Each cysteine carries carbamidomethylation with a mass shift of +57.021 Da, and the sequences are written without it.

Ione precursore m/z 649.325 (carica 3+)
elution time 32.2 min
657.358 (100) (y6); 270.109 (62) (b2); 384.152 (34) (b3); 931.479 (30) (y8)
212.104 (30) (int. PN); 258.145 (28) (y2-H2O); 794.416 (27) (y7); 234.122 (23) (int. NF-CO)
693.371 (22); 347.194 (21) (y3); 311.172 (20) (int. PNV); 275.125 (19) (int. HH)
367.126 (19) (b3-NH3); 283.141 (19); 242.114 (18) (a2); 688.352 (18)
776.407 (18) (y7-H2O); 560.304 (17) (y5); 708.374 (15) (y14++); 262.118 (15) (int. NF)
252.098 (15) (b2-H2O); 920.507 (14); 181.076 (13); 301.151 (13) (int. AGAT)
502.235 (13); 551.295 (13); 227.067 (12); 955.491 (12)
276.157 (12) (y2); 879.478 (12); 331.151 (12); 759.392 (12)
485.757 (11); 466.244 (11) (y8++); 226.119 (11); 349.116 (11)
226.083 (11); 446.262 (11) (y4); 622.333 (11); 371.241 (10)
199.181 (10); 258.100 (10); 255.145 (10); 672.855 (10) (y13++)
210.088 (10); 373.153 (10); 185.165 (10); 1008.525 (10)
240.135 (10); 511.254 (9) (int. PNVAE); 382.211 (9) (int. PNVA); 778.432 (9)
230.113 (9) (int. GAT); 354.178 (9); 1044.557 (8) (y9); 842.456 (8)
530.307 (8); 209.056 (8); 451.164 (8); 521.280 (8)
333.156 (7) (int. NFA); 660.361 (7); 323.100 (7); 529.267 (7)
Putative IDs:
1) (+26)-DQNFAGATAIHHPNVAEK	90%
Modifications: an acetaldehyde adduct on the N-terminus
Monoisotopic mass: 1944.9442 Da
Backbone bonds with an ion: 12 of 17
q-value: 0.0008
Protein match: Lysyl endopeptidase (Q7M135)
Location: 138-155
Order not shown by the fragments: D1-Q2, G6-A9, E17-K18

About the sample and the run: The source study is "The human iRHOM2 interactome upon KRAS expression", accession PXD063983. Sampled organism(s): Homo sapiens. Anti-HA immunoprecipitation from DDM RIPA lysates; on-bead urea denaturation, TCEP/chloroacetamide, LysC/trypsin digest, HLB desalting; nanoLC C18 50 cm, 60 min gradient, Q Exactive DDA top10 HCD. Sample details: material: cells (anti-HA immunoprecipitate); genotype: HA-iRhom2 wild type; treatment: KRAS G12V expression; medium: DMEM high glucose with 10% FBS; extract: anti-HA pull-down, on-bead tryptic digest. The digesting enzyme was trypsin. The instrument in this experiment was Q Exactive; ions were fragmented by HCD.